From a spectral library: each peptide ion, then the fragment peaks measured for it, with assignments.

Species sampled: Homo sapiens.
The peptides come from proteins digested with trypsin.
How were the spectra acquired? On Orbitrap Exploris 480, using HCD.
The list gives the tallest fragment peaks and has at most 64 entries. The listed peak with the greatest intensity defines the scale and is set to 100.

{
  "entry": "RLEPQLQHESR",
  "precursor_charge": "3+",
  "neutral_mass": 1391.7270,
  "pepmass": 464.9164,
  "mz_values": [120.081, 129.102, 130.087, 136.076, 147.112, 156.077, 157.443, 175.118, 228.470, 262.149, 359.027, 360.027, 361.025, 399.233, 431.090, 432.082, 453.899, 459.238, 513.314, 528.250, 624.352, 656.317, 730.169, 769.390, 859.633, 1172.097],
  "intensity_values": [12, 49, 8, 21, 8, 11, 10, 17, 100, 7, 7, 8, 37, 16, 12, 8, 8, 13, 11, 16, 13, 11, 8, 9, 9, 10],
  "assignment": ["", "", "", "", "", "", "", "y1", "", "y2", "", "", "", "b3", "", "", "", "p-17(3+)", "", "y4", "", "y5", "", "y6", "", ""]
}
How sure: 0.99

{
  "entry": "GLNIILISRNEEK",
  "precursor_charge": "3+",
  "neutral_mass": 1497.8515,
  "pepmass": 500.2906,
  "mz_values": [120.081, 129.066, 129.102, 130.087, 136.076, 138.055, 143.118, 147.113, 155.118, 171.113, 173.128, 175.119, 183.113, 183.149, 190.053, 191.118, 199.180, 200.139, 201.123, 202.083, 215.139, 219.113, 227.175, 228.134, 228.457, 228.490, 232.141, 240.097, 243.135, 258.144, 272.173, 285.157, 303.178, 341.219, 360.705, 379.207, 409.217, 438.230, 440.235, 494.773, 510.266, 541.317, 542.270, 551.315, 553.322, 600.305, 623.348, 652.402, 653.308, 664.881, 670.328, 720.402, 762.374, 765.477, 781.359, 799.372, 848.503, 875.455, 879.516, 966.543, 988.545, 989.536, 1080.589, 1101.625],
  "intensity_values": [58, 4, 73, 5, 33, 4, 49, 8, 4, 13, 100, 19, 7, 8, 6, 23, 11, 28, 27, 5, 9, 5, 6, 19, 12, 5, 14, 8, 5, 4, 4, 7, 5, 5, 8, 14, 4, 4, 10, 12, 11, 4, 28, 14, 17, 6, 6, 8, 7, 5, 28, 40, 12, 6, 7, 52, 5, 17, 4, 5, 19, 8, 6, 14],
  "assignment": ["", "", "y1-18", "y1-17", "", "", "a2", "y1", "", "b2", "", "", "", "", "", "", "", "", "", "", "", "", "", "", "", "", "", "", "", "y2-18", "", "b3", "", "", "", "", "", "y7(2+)", "", "y8(2+)", "", "", "", "y9(2+)", "", "", "", "", "", "y11(2+)", "", "", "y6", "", "", "", "", "y7", "", "", "y8", "", "", "y9"]
}
How sure: 0.99

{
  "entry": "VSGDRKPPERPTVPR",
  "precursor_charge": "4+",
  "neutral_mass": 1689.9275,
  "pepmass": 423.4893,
  "mz_values": [129.103, 143.118, 159.113, 171.113, 175.119, 187.108, 195.088, 228.458, 228.490, 230.631, 255.145, 285.173, 309.149, 328.223, 350.536, 357.675, 363.231, 363.725, 379.203, 400.560, 400.895, 416.191, 419.230, 439.256, 444.933, 457.249, 467.759, 476.272, 491.257, 492.241, 496.611, 496.942, 502.283, 502.617, 511.616, 512.270, 512.621, 516.284, 516.620, 518.950, 524.799, 525.297, 525.619, 531.294, 534.622, 534.954, 536.285, 544.285, 569.341, 588.846, 617.295, 620.339, 626.331, 643.354, 646.857, 661.355, 675.352, 676.344, 718.380, 718.891, 732.365, 797.448, 934.510, 1171.888],
  "intensity_values": [5, 1, 3, 1, 4, 1, 1, 6, 2, 1, 3, 1, 1, 5, 1, 2, 3, 1, 2, 2, 2, 1, 2, 2, 9, 1, 2, 5, 1, 5, 2, 3, 15, 17, 1, 3, 1, 1, 2, 2, 9, 10, 17, 100, 1, 2, 1, 2, 7, 4, 1, 1, 1, 1, 2, 1, 3, 2, 1, 1, 7, 1, 2, 1],
  "assignment": ["", "", "a2", "", "y1", "b2", "", "", "", "", "y2-17", "y5(2+)", "", "", "", "", "", "", "", "", "", "int SGDR", "b8(2+)", "", "y11(3+)", "int GDRK", "y8-17(2+)", "y8(2+)", "", "", "", "", "y13(3+)", "y13(3+) isotope", "", "", "", "y9-17(2+)", "", "", "y9(2+)", "y9(2+) isotope", "", "y14(3+)", "", "", "", "", "y5", "y10(2+)", "", "", "b6-17", "b6", "", "", "", "", "", "", "", "", "y8-17", ""]
}
How sure: 0.99